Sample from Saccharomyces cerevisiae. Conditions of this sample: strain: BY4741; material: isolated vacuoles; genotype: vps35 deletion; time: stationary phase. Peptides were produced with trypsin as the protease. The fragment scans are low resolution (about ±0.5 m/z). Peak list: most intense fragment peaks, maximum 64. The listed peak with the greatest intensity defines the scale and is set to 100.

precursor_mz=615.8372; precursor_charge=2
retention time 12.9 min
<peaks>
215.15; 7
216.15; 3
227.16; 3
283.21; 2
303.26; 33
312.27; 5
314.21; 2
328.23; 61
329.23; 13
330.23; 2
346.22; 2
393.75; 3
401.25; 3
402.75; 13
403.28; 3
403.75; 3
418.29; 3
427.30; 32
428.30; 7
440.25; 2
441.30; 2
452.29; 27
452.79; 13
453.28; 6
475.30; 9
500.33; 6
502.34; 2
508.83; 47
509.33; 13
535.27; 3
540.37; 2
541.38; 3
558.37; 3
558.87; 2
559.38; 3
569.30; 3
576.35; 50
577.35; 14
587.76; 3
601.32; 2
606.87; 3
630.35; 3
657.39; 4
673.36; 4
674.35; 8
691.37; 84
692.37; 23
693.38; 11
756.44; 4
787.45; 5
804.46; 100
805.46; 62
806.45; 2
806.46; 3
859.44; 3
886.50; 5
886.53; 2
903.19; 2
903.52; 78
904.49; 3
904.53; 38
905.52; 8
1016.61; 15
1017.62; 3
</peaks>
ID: DVIVIDTGDKR 99%
Mods: none
Elemental formula: C52H91N15O19
Mass error: -1.4 ppm
Explained intensity: 79%
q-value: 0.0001
Protein's organism: Saccharomyces cerevisiae
Neutral mass: 1229.660 Da
Ion assignments:
* 215.15 = b2
* 303.26 = y2
* 328.23 = b3
* 346.22 = y6++
* 401.25 = y3-NH3
* 402.75 = y7++
* 418.29 = y3
* 427.30 = b4
* 428.30 = b4 13C
* 452.29 = y8++
* 475.30 = y4
* 508.83 = y9++
* 540.37 = b5
* 576.35 = y5
* 577.35 = y5 13C
* 606.87 = precursor-H2O++
* 673.36 = y6-H2O
* 674.35 = y6-NH3
* 691.37 = y6
* 692.37 = y6 13C
* 756.44 = b7
* 787.45 = y7-NH3
* 804.46 = y7
* 805.46 = y7 13C
* 886.50 = y8-NH3
* 903.52 = y8
* 904.49 = y8 13C
* 1016.61 = y9
* 1017.62 = y9 13C